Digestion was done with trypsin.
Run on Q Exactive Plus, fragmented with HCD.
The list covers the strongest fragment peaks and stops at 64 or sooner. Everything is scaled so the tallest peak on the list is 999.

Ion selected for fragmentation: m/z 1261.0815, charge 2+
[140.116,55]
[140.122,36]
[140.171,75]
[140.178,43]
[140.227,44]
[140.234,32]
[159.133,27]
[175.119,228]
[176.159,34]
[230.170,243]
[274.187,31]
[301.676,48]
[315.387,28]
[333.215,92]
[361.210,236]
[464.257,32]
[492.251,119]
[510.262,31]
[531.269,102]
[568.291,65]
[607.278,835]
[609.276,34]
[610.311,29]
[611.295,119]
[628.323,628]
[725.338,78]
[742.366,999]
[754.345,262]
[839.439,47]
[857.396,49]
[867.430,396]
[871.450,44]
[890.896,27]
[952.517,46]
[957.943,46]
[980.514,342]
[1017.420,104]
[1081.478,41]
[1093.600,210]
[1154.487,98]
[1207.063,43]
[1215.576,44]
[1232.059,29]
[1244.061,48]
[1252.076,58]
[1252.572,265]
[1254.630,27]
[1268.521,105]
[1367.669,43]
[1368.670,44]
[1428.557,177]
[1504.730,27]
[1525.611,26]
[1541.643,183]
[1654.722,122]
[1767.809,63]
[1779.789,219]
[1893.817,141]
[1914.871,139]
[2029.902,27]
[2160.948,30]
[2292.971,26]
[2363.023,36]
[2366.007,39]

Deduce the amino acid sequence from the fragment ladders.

The precursor ion (m/z 1261.0815, charge 2+) has a neutral mass of 2520.148 Da.

From a start of water plus a proton (19.018), the y ions read from the C-terminal end:
y1 175.119: +156.101 = R
y2 274.187: +99.068 = V
y4 531.269: +257.082 = a gap that fits C(+57.02) + P, or E + Q (order open)
y5 628.323: +97.054 = P
y6 742.366: +114.043 = N
y7 857.396: +115.030 = D
y8 1017.420: +160.024 = C(+57.02)
y9 1154.487: +137.067 = H
y10 1268.521: +114.034 = N
y11 1428.557: +160.036 = C(+57.02)
y12 1541.643: +113.086 = L/I
y13 1654.722: +113.079 = L/I
y14 1767.809: +113.087 = L/I
y15 1914.871: +147.062 = F
y16 2029.902: +115.031 = D
y17 2160.948: +131.046 = M
What is left from the last y ion to MH+: 360.21 = M with the terminal +229.16

From the N-terminus, the b series, with one proton (1.007) as its origin:
b1 361.210: +360.203 = M with the terminal +229.16
b2 492.251: +131.041 = M
b3 607.278: +115.027 = D
b4 754.345: +147.067 = F
b5 867.430: +113.085 = L/I
b6 980.514: +113.084 = L/I
b7 1093.600: +113.086 = L/I
b9 1367.669: +274.069 = a gap that fits C(+57.02) + N (order open)
b10 1504.730: +137.061 = H
b12 1779.789: +275.059 = a gap that fits C(+57.02) + D (order open)
b13 1893.817: +114.028 = N

That gives (+229.16)-MMDFLLLC(+57.02)NHC(+57.02)DNP[257.082]VR; these steps do not settle the rest. I and L are not distinguished.

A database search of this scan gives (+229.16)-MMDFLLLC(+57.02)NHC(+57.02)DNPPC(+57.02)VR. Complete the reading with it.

The gap of 257.082 is PC(+57.02), calculated 257.083.
Total: 2520.141 Da calculated, 2520.148 Da from the precursor.

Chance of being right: 0.99
Peak annotations:
742.366: y6
607.278: b3
628.323: y5
867.430: b5
980.514: b6
1252.572: p-NH3²⁺
754.345: b4
230.170: intact tag
361.210: b1
175.119: y1
1779.789: b12
1093.600: b7
1541.643: y12
1428.557: y11
1893.817: b13
1914.871: y15
1654.722: y13
492.251: b2
611.295: y5-NH3
1268.521: y10
1017.420: y8
531.269: y4
1154.487: y9
333.215: a1
725.338: y6-NH3
1767.809: y14
1252.076: p-H2O²⁺
857.396: y7
839.439: a5
957.943: y15²⁺
952.517: a6
1368.670: b9 13C
1367.669: b9
464.257: a2
274.187: y2
2160.948: y17
2029.902: y16
1504.730: b10